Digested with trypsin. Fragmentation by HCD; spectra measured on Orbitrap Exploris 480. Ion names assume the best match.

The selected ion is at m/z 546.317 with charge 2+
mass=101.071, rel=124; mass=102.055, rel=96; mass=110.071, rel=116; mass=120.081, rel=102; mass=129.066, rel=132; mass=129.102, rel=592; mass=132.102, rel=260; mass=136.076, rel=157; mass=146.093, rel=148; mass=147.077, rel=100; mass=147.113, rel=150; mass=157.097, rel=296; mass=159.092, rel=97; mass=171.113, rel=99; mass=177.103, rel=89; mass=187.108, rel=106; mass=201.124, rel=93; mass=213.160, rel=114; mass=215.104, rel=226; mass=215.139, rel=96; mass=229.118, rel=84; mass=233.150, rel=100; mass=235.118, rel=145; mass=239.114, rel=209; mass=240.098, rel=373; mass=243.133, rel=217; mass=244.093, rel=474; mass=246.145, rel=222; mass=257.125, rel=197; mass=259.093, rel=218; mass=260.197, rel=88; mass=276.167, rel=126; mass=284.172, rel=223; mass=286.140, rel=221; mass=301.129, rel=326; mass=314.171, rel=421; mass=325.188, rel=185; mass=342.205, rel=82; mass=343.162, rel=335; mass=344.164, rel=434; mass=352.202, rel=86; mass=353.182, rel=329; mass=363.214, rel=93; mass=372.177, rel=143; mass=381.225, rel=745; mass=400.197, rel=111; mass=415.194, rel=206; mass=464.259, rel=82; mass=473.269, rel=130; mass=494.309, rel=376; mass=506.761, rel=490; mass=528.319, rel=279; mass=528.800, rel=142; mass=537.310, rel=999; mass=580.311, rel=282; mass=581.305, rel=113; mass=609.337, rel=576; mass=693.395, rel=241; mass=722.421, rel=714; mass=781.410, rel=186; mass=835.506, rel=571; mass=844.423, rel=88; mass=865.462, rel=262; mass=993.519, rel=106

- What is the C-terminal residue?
  That is lysine (K).

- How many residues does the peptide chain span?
  The peptide is 9 residues long.

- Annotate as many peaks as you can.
  147.11: y1; 284.17: y2; 381.23: y3; 494.31: y4; 609.34: y5; 722.42: y6; 835.51: y7; 257.13: b2; 129.10: y1-H2O; 363.21: y3-H2O; 239.11: b2-H2O; 240.10: b2-NH3; 352.20: b3-H2O; 353.18: b3-NH3; 580.31: b5-H2O; 693.40: b6-H2O; 464.26: b8-H2O^2; 101.07: a1; 537.31: p-H2O^2; 201.12: int LD-CO; 229.12: int LD; 235.12: int PH; 342.21: int ILD; 110.07: H immonium

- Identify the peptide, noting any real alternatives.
  QQILDLPHK
Chance of being right: 99%
Other contenders: none

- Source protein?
  Glyceraldehyde-3-phosphate dehydrogenase (SAMN02745218_02318, A0A1M5BUL0, Desulfofundulus australicus), residues 185 to 193 (not unique: other genes encoding it, 2).

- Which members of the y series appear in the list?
  y1, y2, y3, y4, y5, y6 and y7.